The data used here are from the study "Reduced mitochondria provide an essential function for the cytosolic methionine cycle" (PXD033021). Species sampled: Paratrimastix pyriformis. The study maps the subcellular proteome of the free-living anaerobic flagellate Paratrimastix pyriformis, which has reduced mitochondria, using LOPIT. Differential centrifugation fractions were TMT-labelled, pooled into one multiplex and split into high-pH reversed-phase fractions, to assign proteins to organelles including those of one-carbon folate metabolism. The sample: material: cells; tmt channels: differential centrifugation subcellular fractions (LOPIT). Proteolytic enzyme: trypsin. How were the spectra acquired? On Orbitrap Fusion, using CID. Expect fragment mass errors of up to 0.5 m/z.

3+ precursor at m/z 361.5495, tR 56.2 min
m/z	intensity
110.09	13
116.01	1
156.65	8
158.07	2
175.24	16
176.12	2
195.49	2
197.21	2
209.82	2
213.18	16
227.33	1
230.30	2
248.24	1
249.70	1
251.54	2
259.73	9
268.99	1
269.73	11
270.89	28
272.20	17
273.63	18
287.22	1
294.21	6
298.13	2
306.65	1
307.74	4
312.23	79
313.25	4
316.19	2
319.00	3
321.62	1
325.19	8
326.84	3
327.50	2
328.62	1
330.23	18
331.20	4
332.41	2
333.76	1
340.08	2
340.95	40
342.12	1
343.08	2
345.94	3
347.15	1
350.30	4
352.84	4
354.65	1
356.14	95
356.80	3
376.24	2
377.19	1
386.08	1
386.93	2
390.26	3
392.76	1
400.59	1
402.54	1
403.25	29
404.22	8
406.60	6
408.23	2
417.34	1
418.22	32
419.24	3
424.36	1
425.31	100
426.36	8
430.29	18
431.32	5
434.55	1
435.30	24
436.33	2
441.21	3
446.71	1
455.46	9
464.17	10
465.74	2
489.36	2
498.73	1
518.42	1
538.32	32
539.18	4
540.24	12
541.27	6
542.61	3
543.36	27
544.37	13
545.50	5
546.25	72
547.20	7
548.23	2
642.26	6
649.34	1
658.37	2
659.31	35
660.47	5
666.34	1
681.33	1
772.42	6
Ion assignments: 340.95 -> b_4++, 403.25 -> y_3, 270.89 -> y_4++, 543.36 -> b_3, 430.29 -> b_2, 272.20 -> y_2, 175.24 -> y_1, 110.09 -> imm(H), 540.24 -> y_4, 404.22 -> y_3 isotope, 541.27 -> y_4 isotope, 431.32 -> b_2 isotope
Peptide call: [TMT6plex]-TVLHMPR [98%]
Mods: a TMT 6/10/11-plex tag on the N-terminus; Chemical formula: C45[13C]4H84N13[15N]O11S; Calculated mass: 1081.6269 Da; Precursor error: -0.2 ppm; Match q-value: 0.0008; Precursor neutral mass: 1081.627 Da; Order not shown by the fragments: T1-V2